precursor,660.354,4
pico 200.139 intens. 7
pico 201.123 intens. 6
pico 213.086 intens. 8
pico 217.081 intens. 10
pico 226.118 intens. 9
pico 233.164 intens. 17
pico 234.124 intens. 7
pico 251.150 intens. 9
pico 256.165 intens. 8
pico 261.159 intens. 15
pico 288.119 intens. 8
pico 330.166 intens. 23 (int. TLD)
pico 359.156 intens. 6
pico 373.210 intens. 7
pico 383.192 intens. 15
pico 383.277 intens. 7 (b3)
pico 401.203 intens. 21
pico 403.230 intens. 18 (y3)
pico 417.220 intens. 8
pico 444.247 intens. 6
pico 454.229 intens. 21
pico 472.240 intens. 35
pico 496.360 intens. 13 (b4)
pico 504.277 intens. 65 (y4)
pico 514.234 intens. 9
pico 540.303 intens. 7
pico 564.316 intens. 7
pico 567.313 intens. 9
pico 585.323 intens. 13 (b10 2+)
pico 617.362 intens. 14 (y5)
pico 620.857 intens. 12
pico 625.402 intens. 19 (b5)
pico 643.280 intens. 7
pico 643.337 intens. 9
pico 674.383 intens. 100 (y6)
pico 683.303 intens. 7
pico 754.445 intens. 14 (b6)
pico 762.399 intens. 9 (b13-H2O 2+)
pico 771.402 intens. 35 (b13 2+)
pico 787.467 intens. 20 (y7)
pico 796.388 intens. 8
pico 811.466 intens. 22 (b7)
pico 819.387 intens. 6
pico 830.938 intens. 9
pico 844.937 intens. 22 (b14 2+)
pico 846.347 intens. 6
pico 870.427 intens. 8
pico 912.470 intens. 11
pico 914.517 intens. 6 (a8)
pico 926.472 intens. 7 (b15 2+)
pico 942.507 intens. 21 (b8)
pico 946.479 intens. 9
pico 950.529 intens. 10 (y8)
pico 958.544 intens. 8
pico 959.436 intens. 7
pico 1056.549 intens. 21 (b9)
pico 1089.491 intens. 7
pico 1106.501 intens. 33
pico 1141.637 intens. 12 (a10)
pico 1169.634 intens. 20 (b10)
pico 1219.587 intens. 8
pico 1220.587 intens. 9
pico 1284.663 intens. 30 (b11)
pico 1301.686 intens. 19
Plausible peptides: {"RLLIEEGMNIDKEFYLGITLDR": 0.99}
Modifications: none
Monoisotopic mass: 2637.3836 Da
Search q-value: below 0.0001
Species: Chlorobaculum tepidum
Observed mass: 2637.387 Da
Order not shown by the fragments: R1-L3, K12-E13, L20-R22

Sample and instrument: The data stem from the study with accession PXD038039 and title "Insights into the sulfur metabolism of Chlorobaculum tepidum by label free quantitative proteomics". The analysed material came from Chlorobaculum tepidum TLS. Lysis in S-TRAP buffer, TCEP/IAA, S-TRAP digestion, C18 desalting; nanoLC (C18, 45 min gradient for globules, 180 min for cells) on Orbitrap Fusion Lumos, DDA, HCD. Sample details: material: whole cell lysate; time: 20 hours post incubation. Enzyme: trypsin. How were the ions fragmented? By HCD.